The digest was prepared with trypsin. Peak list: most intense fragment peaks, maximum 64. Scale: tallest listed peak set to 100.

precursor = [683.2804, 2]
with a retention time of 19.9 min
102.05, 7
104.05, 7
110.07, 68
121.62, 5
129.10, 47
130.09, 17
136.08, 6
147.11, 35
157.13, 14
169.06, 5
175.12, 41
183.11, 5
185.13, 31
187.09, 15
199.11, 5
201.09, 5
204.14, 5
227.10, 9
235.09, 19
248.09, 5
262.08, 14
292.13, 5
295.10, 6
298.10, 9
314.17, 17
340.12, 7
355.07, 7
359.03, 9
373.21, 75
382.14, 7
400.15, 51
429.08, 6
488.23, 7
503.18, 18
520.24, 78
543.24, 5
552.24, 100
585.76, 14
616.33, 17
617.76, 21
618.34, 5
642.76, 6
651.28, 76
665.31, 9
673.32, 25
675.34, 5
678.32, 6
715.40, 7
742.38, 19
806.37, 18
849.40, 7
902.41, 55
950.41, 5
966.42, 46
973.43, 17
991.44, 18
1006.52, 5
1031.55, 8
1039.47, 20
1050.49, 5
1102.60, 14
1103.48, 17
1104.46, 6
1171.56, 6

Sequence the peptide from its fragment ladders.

Given a precursor m/z of 683.2804 and a charge of 2+, the neutral mass equals 1364.546 Da.

y ions read from the C-terminal end; the starting point is water plus a proton (19.018):
y1 175.12: +156.10 = R
y(n) 678.32: +503.20 = a gap, not read here
y(n) 806.37: +128.05 = Q
y(n) 966.42: +160.05 = C(+57.02)
y(n) 1103.48: +137.06 = H
From the last y ion to the whole peptide (MH+): 262.07 = maybe D + M(+15.99), or M + M; order not shown

Combined: [262.07]HC[Carbamidomethyl]Q[503.20]R. These steps give only the mass of each gap.

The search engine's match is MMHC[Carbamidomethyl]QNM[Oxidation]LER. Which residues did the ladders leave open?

The gap of 262.07 is MM, calculated 262.081.
The gap of 503.20 is NM[Oxidation]LE, calculated 503.205.
The peptide's calculated mass is 1364.546 Da.

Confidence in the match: 99%
Matched peaks: 175.12 (y1), 678.32 (y5), 806.37 (y6), 966.42 (y7), 1103.48 (y8), 552.24 (y8++), 617.76 (y9++), 400.15 (b3), 742.38 (y6-CH4SO), 902.41 (y7-CH4SO), 1039.47 (y8-CH4SO), 520.24 (y8-CH4SO++), 543.24 (y8-H2O++), 585.76 (y9-CH4SO++), 382.14 (b3-H2O), 235.09 (a2), 651.28 (parent-CH4SO++), 102.05 (imm. E), 104.05 (imm. M), 110.07 (imm. H)
Likely also present: EGGNYQVKDPEK/2 at m/z 682.33, with 147.11 (y1), 373.21 (y3), 488.23 (y4), 616.33 (y5), 715.40 (y6), 991.44 (b9), 1006.52 (y8)